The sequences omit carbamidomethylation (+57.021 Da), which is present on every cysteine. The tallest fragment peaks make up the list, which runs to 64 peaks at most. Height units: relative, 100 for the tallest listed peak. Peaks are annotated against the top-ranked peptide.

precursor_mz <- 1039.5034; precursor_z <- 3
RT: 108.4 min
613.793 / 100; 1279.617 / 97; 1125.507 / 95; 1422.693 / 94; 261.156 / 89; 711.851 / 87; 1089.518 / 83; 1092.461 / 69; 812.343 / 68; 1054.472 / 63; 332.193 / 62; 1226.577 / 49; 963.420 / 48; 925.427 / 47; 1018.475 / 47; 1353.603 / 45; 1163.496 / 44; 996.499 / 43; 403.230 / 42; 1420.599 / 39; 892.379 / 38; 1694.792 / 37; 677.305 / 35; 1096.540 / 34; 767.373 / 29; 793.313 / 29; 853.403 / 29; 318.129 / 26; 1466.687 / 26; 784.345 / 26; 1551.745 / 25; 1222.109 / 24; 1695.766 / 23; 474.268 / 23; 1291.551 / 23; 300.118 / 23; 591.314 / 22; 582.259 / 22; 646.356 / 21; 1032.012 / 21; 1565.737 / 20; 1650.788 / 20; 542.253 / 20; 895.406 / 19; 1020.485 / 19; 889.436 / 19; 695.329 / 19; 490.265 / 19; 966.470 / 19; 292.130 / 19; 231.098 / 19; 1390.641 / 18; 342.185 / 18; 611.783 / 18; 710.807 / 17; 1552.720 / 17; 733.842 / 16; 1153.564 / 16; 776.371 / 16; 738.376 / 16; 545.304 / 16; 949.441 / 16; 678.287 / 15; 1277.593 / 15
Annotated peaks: 231.098 (b(2)), 261.156 (y(3)), 300.118 (b(3)-H2O), 318.129 (b(3)), 332.193 (y(4)), 342.185 (internal PMI), 403.230 (y(5)), 474.268 (y(6)), 545.304 (y(7)), 611.783 (b(11)++), 613.793 (y(13)++), 646.356 (y(8)), 677.305 (b(12)++), 711.851 (y(15)++), 733.842 (b(13)++), 767.373 (y(16)-H2O++), 776.371 (y(16)++), 784.345 (a(7)), 812.343 (b(7)), 889.436 (y(10)), 925.427 (b(8)), 996.499 (y(20)++), 1018.475 (y(11)), 1032.012 (y(21)++), 1054.472 (b(9)), 1089.518 (y(12)), 1096.540 (y(22)++), 1125.507 (b(10)), 1226.577 (y(13)), 1277.593 (b(23)-H2O++), 1353.603 (b(12)), 1422.693 (y(15)), 1466.687 (b(13)), 1551.745 (y(16)), 1565.737 (b(14)), 1694.792 (b(15))
Sequence: TESVEEHIEAPMIVEPVHAENETAAAAGGK
Confidence: 99%
Runners-up: none in contention
Mods: none; Elemental formula: C132H210N36O49S; Intensity explained: 66%; Cleavages seen: 21 of 29; Protein: Nucleolar protein 16 (CELE_F49E2.5, A0A4V0IJD5); Taxon: Caenorhabditis elegans; Observed mass: 3115.488 Da; Residues whose order the peaks leave open: T1-E2, V4-H7, P16-V17, N21-E22, G28-K30

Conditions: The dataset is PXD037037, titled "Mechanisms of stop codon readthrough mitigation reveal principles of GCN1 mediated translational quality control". The study covers Caenorhabditis elegans and Homo sapiens. The proteins underwent trypsin digestion. Setup: Q Exactive HF, HCD.